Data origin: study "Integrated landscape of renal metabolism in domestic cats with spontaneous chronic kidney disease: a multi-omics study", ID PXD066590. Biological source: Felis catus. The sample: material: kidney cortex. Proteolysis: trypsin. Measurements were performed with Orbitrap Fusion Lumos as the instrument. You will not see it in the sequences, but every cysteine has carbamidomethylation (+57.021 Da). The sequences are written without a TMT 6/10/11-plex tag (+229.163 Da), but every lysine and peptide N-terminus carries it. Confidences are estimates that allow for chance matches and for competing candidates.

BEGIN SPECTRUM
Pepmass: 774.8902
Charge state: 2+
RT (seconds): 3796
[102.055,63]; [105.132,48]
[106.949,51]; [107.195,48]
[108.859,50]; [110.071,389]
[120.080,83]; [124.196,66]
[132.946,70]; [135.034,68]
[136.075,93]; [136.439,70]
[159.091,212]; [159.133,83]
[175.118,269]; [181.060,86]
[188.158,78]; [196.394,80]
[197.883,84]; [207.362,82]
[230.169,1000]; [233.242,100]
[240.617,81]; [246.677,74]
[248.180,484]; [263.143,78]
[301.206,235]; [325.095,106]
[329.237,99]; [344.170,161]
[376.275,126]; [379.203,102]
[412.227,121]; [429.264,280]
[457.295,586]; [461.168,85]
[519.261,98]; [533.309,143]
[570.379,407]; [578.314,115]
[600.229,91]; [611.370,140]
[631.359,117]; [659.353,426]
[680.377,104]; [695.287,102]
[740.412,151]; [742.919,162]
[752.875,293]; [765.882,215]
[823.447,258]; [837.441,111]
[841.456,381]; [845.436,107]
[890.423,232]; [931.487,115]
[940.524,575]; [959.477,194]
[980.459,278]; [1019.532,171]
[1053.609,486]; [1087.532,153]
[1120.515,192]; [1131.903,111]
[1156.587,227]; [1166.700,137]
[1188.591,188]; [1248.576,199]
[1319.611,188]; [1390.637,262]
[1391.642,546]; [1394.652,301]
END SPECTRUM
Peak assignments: 175.118 -> y1 +R, 519.261 -> y4 +GTW, 890.423 -> y7 +WNA, 1120.515 -> y9 +TE, 1248.576 -> y10 +Q, 301.206 -> b1 +A, 429.264 -> b2 +Q, 659.353 -> b4 +TE, 845.436 -> b5 +W, 959.477 -> b6 +N, 1087.532 -> b8 +AG, 1188.591 -> b9 +T, 344.170 -> y2-NH3, 631.359 -> a4, 765.882 -> p-H2O++, 102.055 -> imm(E), 159.091 -> imm(W), 230.169 -> intact tag
Peptide: AQTEWNAGTWR
Estimated confidence: firm, 99%
Cleavages seen: 9 of 10
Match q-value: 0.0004
Precursor neutral mass: 1547.766 Da